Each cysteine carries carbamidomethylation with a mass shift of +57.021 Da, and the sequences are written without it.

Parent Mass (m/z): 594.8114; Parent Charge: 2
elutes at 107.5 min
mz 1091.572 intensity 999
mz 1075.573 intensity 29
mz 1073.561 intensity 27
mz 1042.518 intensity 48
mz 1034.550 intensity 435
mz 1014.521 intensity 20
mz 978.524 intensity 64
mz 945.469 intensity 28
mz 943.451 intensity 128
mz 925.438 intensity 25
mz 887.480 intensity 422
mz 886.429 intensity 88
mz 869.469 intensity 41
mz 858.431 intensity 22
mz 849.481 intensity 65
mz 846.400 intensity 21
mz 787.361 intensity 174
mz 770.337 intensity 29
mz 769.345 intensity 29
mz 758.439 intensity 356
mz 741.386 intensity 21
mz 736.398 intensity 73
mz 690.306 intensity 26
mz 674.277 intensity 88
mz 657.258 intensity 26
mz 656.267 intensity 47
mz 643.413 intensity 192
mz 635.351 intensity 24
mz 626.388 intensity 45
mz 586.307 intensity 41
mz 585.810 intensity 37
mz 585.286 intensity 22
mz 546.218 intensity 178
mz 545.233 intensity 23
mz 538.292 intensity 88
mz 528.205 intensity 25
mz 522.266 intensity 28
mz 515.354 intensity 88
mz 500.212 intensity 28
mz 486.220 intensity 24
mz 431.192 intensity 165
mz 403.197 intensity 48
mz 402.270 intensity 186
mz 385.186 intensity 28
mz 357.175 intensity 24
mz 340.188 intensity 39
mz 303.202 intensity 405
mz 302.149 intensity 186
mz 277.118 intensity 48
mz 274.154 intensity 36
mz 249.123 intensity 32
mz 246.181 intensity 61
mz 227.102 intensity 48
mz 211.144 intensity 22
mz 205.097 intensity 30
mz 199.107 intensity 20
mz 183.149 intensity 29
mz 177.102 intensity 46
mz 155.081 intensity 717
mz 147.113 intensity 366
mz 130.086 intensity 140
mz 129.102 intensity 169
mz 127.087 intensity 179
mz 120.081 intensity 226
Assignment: PGFEDQLVGVK
Confidence in the match: very likely
PTMs: none
Calculated monoisotopic mass: 1187.6186 Da
Mass error: -8.7 ppm
Observed mass: 1187.608 Da
Cleavage: one end was not made by the enzyme
Residues whose order the peaks leave open: none
Assigned peaks: 1091.572 (y10); 155.081 (b2); 1034.550 (y9); 887.480 (y8); 303.202 (y3); 147.113 (y1); 758.439 (y7); 120.081 (imm F); 643.413 (y6); 302.149 (b3); 402.270 (y4); 127.087 (a2); 546.218 (b5); 787.361 (b7); 129.102 (y1-H2O); 431.192 (b4); 130.086 (y1-NH3); 943.451 (b9); 886.429 (b8); 515.354 (y5); 674.277 (b6); 246.181 (y2); 1042.518 (b10); 277.118 (int. FE); 403.197 (a4); 656.267 (b6-H2O); 177.102 (int. GF-CO); 626.388 (y6-NH3); 586.307 (prec-NH3(2+)); 869.469 (y8-H2O); 585.810 (prec-H2O(2+)); 274.154 (a3); 249.123 (int. FE-CO); 205.097 (int. GF); 769.345 (b7-H2O); 770.337 (b7-NH3); 1073.561 (y10-H2O); 528.205 (b5-H2O); 925.438 (b9-H2O); 486.220 (int. EDQL); 357.175 (int. DQL); 858.431 (a8); 1014.521 (a10)

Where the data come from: The protein sample was treated with trypsin for digestion. Instrument: Orbitrap Exploris 480 (fragmentation by HCD).